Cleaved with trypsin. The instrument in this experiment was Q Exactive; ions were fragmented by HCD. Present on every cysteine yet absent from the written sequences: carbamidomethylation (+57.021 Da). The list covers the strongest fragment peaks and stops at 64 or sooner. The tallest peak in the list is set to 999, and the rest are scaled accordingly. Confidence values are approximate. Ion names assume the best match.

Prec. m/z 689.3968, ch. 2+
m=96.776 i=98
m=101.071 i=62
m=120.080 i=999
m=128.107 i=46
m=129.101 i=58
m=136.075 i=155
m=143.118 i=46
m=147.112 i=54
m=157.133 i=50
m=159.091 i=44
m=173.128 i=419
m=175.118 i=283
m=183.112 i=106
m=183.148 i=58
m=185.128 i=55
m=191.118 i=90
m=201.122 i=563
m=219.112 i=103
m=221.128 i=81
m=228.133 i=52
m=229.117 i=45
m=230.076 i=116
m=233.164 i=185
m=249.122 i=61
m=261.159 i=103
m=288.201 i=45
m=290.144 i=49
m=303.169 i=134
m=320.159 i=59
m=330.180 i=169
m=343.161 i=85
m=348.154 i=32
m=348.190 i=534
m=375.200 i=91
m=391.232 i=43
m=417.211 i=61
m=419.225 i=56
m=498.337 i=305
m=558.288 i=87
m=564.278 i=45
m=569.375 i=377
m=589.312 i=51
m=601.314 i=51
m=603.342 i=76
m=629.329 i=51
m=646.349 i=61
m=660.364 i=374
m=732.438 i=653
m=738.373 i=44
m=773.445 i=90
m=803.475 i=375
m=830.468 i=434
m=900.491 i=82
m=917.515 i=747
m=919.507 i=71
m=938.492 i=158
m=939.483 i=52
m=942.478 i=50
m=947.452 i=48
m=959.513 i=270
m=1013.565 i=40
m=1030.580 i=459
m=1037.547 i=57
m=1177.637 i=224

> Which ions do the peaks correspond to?
y1	175.118
y2	288.201
y4	498.337
y5	569.375
y6	732.438
y7	803.475
y8	917.515
b2	201.122
b3	348.190
b6	646.349
y8-NH3	900.491
y9-NH3	1013.565
b2-H2O	183.112
b3-H2O	330.180
b5-NH3	558.288
b6-NH3	629.329
a2	173.128
internal LN	228.133
internal LF-CO	233.164
internal LF	261.159
internal FLN	375.200
immonium F	120.080
immonium Y	136.075

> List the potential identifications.
SLFLNAYAPLLR (99%)
Probable co-eluting peptide: VTFAEGLGSLLDR, 2+, precursor 689.37. Ions: y2 290.144, b4 419.225, y5 603.342, y6 660.364, y7 773.445, y8 830.468, y9 959.513